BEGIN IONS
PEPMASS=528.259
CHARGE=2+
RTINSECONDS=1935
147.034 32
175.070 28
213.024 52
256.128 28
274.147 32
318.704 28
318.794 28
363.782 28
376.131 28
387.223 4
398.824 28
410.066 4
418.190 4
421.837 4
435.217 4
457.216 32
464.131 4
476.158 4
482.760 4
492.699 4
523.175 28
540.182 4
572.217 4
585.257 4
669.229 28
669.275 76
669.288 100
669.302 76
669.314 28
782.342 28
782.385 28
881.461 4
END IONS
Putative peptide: SSVLPDM(diox)FK, 90%
PTMs: dioxidation on M7 | Cleavages seen: 5 of 8
Fragment ions: 457.22 y3; 572.22 y4; 669.29 y5; 782.39 y6; 881.46 y7; 175.07 b2; 274.15 b3; 387.22 b4; 256.13 b3-18

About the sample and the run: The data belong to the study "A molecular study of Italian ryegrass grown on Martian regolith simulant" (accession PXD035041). The material is from Lolium multiflorum. Sample conditions: material: root. The peptides result from digestion with trypsin. The instrument was TripleTOF 6600.